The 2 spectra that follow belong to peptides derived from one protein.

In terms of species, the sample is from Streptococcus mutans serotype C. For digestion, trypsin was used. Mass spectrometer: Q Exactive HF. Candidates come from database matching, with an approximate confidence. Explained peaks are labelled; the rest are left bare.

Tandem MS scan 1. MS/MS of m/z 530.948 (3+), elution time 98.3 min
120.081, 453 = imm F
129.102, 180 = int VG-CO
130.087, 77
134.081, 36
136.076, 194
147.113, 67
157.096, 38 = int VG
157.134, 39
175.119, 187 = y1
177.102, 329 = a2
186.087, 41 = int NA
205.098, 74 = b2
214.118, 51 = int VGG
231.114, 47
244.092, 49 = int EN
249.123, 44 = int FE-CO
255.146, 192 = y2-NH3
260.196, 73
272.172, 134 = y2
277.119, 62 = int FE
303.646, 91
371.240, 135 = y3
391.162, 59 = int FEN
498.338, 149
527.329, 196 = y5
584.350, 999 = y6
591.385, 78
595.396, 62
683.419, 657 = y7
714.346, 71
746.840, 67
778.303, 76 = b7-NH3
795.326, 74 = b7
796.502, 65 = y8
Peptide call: GFEFENAIVGGVVPR
Estimated confidence: very high, 99%

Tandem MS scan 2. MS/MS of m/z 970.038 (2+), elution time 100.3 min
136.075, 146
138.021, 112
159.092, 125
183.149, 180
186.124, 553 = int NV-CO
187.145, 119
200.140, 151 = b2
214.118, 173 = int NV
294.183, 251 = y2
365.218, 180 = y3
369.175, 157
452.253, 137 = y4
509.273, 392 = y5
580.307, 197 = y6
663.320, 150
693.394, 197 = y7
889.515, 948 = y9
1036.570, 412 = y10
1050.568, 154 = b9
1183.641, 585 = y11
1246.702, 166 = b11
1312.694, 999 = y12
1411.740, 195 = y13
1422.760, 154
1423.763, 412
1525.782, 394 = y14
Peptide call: KATINVEFFPVLAGSAFK
Estimated confidence: very high, 99%

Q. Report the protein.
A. Elongation factor G (fusA, Q8DVV4).

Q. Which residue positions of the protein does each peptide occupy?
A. KATINVEFFPVLAGSAFK (246-263), GFEFENAIVGGVVPR (520-534).

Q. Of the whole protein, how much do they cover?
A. They account for 33 of the protein's 693 residues (5%).